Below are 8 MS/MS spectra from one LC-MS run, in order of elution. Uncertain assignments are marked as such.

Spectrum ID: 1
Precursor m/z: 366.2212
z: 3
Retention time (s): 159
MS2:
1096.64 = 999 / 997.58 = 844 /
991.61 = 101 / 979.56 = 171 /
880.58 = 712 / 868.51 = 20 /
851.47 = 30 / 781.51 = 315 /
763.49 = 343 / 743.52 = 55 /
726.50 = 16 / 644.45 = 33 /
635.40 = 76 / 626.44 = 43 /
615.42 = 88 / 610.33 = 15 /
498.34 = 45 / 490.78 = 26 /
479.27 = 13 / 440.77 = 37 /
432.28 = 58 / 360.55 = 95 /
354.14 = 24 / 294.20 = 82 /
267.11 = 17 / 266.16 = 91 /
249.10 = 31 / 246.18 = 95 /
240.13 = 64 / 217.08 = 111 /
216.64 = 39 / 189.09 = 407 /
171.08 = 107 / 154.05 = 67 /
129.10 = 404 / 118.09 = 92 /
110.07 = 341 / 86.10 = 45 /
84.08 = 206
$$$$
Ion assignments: 118.09 y1 +V; 246.18 y2 +K; 615.42 y5 +KLQ; 743.52 y6 +K; 880.58 y7 +H; 294.20 y7+++; 217.08 b2 +SE; 354.14 b3 +H; 610.33 b5 +KK; 851.47 b7 +LQ; 979.56 b8 +K; 726.50 y6-NH3; 432.28 y7-NH3++; 991.61 y8-H2O; 189.09 a2; 360.55 p-NH3+++; 498.34 internal KKLQ; 84.08 immonium K-NH3; 86.10 immonium L/I; 110.07 immonium H
Call: SEHKKLQKV
Confidence: confident, 98%
Lower-ranked matches: none

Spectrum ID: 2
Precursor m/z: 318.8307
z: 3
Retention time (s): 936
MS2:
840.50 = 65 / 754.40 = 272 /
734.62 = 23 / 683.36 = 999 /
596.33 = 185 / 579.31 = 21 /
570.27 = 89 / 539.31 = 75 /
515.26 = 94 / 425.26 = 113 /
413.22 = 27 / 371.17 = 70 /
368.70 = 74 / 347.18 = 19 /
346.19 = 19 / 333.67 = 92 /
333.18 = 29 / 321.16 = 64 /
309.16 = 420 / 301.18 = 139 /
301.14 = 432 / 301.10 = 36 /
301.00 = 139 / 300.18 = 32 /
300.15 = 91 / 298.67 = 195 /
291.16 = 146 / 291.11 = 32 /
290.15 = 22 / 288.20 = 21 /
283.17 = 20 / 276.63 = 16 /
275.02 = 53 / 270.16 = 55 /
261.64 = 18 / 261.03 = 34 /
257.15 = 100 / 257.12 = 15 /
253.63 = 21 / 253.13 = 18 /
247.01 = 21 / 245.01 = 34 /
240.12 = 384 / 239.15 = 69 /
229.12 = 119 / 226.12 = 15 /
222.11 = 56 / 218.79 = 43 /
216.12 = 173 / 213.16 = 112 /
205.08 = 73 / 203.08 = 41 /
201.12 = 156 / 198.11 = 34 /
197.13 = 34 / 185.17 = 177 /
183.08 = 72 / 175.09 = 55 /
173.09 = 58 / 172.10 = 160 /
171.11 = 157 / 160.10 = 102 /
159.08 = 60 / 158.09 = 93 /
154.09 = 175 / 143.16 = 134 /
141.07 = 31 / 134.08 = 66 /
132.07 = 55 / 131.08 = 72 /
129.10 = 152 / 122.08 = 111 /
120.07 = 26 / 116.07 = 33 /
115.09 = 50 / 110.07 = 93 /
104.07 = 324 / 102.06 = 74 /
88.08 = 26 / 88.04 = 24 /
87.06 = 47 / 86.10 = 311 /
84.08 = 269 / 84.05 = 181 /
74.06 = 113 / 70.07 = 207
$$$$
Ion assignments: 288.20 y2 +RL; 425.26 y3 +H; 539.31 y4 +N; 270.16 y4++; 596.33 y5 +G; 298.67 y5++; 683.36 y6 +S; 754.40 y7 +A; 413.22 y8++ +A; 261.64 y4-NH3++; 579.31 y5-NH3; 290.15 y5-NH3++; 333.18 y6-H2O++; 333.67 y6-NH3++; 368.70 y7-H2O++; 183.08 b2-H2O; 102.06 a1; 173.09 a2; 84.05 immonium E-H2O; 86.10 immonium L/I; 87.06 immonium N; 110.07 immonium H
Call: EAASGNHRL
Confidence: confident, 99%
Lower-ranked matches: none

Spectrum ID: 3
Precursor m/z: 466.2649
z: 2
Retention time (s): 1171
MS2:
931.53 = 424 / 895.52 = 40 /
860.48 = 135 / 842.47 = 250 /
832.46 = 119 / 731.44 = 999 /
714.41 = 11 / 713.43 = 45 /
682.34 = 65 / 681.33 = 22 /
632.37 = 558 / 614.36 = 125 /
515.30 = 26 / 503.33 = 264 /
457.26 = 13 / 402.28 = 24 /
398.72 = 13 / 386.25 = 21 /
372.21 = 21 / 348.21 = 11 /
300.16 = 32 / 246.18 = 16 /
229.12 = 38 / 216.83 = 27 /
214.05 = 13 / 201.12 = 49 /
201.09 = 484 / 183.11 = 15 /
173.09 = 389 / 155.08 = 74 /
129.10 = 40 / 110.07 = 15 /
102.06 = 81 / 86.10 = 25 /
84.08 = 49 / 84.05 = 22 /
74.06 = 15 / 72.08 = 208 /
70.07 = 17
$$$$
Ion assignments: 246.18 y2 +KV; 402.28 y3 +R; 503.33 y4 +T; 632.37 y5 +E; 731.44 y6 +V; 860.48 y7 +E; 201.09 b2 +AE; 300.16 b3 +V; 614.36 y5-H2O; 713.43 y6-H2O; 714.41 y6-NH3; 842.47 y7-H2O; 398.72 b7-H2O++; 173.09 a2; 457.26 p-H2O++; 931.53 p; 201.12 internal EV-CO; 229.12 internal EV; 386.25 internal TRK; 515.30 internal ETRK; 72.08 immonium V; 74.06 immonium T; 84.05 immonium E-H2O; 84.08 immonium K-NH3; 102.06 immonium E
Call: AEVETRKV
Confidence: confident, 99%
Lower-ranked matches: none

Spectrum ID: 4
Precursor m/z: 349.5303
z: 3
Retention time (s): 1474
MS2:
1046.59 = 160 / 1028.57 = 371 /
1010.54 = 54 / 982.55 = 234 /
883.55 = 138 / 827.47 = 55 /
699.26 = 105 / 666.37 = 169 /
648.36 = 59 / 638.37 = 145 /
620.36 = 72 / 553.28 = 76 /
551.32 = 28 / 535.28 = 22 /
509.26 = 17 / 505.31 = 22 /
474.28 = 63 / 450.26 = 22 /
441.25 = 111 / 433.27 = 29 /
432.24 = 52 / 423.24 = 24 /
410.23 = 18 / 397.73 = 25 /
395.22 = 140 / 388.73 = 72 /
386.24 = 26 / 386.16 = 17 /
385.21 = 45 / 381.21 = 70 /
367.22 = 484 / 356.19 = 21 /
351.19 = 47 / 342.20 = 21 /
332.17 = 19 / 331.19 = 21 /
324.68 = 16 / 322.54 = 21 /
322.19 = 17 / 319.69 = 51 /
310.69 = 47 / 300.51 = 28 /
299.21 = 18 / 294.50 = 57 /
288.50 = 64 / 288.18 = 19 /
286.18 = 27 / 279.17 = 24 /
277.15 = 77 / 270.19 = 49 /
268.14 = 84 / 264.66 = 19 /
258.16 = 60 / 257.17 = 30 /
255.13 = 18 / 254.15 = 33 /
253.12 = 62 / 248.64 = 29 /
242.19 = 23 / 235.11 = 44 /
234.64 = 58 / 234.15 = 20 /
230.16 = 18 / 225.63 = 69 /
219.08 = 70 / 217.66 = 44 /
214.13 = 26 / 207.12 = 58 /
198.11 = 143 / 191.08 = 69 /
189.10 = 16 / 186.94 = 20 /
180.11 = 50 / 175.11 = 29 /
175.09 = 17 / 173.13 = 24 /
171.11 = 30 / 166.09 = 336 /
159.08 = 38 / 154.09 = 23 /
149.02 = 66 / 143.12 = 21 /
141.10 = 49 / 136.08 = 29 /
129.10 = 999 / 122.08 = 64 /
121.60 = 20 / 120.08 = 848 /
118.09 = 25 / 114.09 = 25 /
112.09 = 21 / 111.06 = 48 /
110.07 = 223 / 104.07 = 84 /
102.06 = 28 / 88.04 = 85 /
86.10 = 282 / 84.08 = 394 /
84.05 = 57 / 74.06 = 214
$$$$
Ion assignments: 166.09 y1 +F; 253.12 y2 +S; 381.21 y3 +K; 551.32 y5 +GL; 258.16 b2 +RT; 395.22 b3 +H; 198.11 b3++; 248.64 b4++ +T; 553.28 b5 +G; 277.15 b5++; 666.37 b6 +L; 397.73 b7++ +K; 441.25 b8++ +S; 235.11 y2-H2O; 189.10 b3-H2O++; 535.28 b5-H2O; 268.14 b5-H2O++; 648.36 b6-H2O; 324.68 b6-H2O++; 388.73 b7-H2O++; 432.24 b8-H2O++; 230.16 a2; 367.22 a3; 638.37 a6; 143.12 internal GL-CO; 159.08 internal TG; 171.11 internal GL; 242.19 internal LK; 299.21 internal GLK; 74.06 immonium T; 84.08 immonium K-NH3; 86.10 immonium L/I; 110.07 immonium H; 112.09 immonium R-NH3; 120.08 immonium F
Call: RTHTGLKSF
Confidence: confident, 99%
Lower-ranked matches: none

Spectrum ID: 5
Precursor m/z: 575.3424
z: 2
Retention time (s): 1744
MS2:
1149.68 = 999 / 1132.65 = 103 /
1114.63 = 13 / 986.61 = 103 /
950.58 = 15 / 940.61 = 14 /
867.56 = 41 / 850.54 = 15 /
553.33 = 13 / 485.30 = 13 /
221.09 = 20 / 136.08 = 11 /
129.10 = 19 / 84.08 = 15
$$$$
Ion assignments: 867.56 b7; 850.54 b7-NH3; 950.58 b8-H2O; 1149.68 p; 84.08 immonium K-NH3; 136.08 immonium Y
Call: RVRVKVETY
Confidence: tentative, 60%
Lower-ranked matches: none

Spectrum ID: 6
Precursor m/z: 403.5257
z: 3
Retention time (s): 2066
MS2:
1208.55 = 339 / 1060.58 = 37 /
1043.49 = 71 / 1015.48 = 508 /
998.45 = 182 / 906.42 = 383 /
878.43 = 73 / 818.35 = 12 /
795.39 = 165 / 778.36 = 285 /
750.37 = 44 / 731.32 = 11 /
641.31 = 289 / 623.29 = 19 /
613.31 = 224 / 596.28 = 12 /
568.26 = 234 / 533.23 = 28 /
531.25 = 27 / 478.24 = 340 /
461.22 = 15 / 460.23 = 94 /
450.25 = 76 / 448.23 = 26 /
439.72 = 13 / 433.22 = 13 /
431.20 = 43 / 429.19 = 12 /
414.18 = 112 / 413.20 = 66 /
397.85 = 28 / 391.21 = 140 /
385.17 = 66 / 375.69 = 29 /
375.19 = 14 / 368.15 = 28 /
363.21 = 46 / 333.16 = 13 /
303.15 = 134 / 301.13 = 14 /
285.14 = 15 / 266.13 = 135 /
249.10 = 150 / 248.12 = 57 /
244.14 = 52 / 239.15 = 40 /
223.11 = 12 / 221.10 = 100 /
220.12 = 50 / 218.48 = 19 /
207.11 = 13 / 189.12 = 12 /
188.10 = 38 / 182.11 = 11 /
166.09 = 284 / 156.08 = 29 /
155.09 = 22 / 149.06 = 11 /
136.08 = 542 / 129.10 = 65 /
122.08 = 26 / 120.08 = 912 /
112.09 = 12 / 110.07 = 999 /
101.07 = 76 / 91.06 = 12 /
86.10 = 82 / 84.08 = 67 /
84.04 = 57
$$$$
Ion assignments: 166.09 y1 +F; 303.15 y2 +H; 431.20 y3 +Q; 568.26 y4 +H; 731.32 y5 +Y; 818.35 y6 +S; 244.14 b2 +RS; 391.21 b3 +F; 478.24 b4 +S; 641.31 b5 +Y; 778.36 b6 +H; 906.42 b7 +Q; 1043.49 b8 +H; 285.14 y2-H2O; 413.20 y3-H2O; 414.18 y3-NH3; 460.23 b4-H2O; 623.29 b5-H2O; 363.21 a3; 450.25 a4; 613.31 a5; 750.37 a6; 878.43 a7; 1015.48 a8; 397.85 p-NH3+++; 1208.55 p; 266.13 internal HQ; 301.13 internal YH; 429.19 internal YHQ; 84.04 immonium Q-NH3; 101.07 immonium Q; 110.07 immonium H; 112.09 immonium R-NH3; 120.08 immonium F; 136.08 immonium Y
Call: RSFSYHQHF
Confidence: confident, 99%
Lower-ranked matches: none

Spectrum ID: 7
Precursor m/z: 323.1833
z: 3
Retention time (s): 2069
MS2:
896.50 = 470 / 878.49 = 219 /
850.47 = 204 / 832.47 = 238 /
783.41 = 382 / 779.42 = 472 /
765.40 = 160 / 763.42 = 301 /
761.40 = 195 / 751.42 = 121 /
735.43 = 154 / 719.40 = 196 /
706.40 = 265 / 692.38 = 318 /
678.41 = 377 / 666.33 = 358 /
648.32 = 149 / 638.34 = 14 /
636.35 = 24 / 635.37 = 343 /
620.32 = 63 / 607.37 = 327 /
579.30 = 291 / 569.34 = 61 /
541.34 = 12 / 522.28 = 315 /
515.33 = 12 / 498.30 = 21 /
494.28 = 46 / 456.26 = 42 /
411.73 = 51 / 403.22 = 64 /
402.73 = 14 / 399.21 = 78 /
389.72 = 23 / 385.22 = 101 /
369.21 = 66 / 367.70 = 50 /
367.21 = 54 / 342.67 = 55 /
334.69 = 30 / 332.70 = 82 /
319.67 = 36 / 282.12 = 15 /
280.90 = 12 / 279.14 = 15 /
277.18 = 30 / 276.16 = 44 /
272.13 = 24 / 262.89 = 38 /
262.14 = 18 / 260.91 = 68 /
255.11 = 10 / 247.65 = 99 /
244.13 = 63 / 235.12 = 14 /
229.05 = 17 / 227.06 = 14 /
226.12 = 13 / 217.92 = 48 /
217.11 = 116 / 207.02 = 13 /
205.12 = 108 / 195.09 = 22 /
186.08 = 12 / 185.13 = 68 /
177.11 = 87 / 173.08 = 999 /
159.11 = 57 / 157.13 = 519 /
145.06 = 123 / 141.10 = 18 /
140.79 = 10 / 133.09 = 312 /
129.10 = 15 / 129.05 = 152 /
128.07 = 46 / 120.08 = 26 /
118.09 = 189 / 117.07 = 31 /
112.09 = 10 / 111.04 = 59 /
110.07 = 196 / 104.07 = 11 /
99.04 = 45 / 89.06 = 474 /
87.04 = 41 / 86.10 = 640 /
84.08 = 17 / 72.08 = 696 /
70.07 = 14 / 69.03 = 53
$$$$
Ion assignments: 118.09 y1 +V; 205.12 y2 +S; 262.14 y3 +G; 334.69 y6++ +RIH; 783.41 y7 +D; 896.50 y8 +L; 185.13 b2 +AL; 456.26 b4 +DR; 569.34 b5 +I; 706.40 b6 +H; 763.42 b7 +G; 244.13 y3-H2O; 765.40 y7-H2O; 878.49 y8-H2O; 157.13 a2; 541.34 a5; 678.41 a6; 735.43 a7; 282.12 internal HGS; 385.22 internal LDR; 498.30 internal LDRI; 522.28 internal DRIH; 72.08 immonium V; 86.10 immonium L/I; 110.07 immonium H; 112.09 immonium R-NH3
Call: ALDRIHGSV
Confidence: confident, 99%
Lower-ranked matches: none

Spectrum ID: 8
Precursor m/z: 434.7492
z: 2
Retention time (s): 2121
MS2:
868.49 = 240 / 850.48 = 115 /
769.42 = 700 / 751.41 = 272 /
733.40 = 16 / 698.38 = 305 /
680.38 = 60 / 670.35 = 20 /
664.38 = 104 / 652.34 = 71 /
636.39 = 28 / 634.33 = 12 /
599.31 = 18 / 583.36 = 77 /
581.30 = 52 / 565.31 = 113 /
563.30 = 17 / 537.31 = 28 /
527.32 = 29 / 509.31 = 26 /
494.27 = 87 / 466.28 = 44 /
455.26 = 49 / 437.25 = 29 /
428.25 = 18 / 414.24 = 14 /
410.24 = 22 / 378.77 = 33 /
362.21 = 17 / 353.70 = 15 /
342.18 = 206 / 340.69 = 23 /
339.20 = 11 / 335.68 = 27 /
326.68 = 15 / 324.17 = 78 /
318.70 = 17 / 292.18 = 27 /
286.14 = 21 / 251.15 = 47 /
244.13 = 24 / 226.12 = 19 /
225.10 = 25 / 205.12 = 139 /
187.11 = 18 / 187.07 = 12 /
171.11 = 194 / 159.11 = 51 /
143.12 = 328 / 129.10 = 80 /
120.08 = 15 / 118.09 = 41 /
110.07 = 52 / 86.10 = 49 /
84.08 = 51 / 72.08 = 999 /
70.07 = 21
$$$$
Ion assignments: 118.09 y1 +V; 205.12 y2 +S; 342.18 y3 +H; 455.26 y4 +I; 583.36 y5 +K; 292.18 y5++; 698.38 y6 +D; 769.42 y7 +A; 171.11 b2 +VA; 286.14 b3 +D; 414.24 b4 +K; 527.32 b5 +I; 664.38 b6 +H; 751.41 b7 +S; 187.11 y2-H2O; 324.17 y3-H2O; 437.25 y4-H2O; 680.38 y6-H2O; 340.69 y6-H2O++; 509.31 b5-H2O; 733.40 b7-H2O; 143.12 a2; 636.39 a6; 868.49 p; 187.07 internal AD; 225.10 internal HS; 244.13 internal DK; 251.15 internal IH; 428.25 internal ADKI; 466.28 internal KIHS; 494.27 internal DKIH; 72.08 immonium V; 84.08 immonium K-NH3; 86.10 immonium L/I; 110.07 immonium H
Call: VADKIHSV
Confidence: confident, 99%
Lower-ranked matches: none

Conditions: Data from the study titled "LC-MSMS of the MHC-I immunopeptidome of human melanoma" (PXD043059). Sampled organism(s): Homo sapiens. These peptides were analyzed without prior protease digestion. What were the spectra measured on? orbitrap.